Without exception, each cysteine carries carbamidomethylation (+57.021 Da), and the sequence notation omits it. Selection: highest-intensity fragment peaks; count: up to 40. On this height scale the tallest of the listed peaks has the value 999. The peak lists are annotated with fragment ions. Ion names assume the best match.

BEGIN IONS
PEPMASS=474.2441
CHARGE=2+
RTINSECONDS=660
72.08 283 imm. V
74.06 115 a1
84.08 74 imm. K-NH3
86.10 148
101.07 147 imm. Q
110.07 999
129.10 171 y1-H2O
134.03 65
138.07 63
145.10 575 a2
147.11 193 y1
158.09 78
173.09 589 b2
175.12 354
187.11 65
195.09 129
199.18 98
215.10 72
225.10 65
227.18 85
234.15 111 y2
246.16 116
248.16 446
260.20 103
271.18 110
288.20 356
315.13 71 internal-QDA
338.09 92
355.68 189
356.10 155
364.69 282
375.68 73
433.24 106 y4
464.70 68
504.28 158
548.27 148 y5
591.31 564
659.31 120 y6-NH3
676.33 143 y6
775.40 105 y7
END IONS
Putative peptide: TAVQDAQSK
ID confidence: confident
Modified residues: none; Monoisotopic mass: 946.4720 Da; Error: +1.8 ppm; Intensity explained: 37%; Bonds covered: 6 of 8; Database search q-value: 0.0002; Measured neutral mass: 946.474 Da; Residues the ladder does not order: T1-A2, A6-Q7

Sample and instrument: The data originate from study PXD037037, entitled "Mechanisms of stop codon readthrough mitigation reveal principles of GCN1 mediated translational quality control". The study covers Caenorhabditis elegans and Homo sapiens. The proteins underwent trypsin digestion. The peptide ions were fragmented by HCD; the mass spectrometer was Q Exactive HF.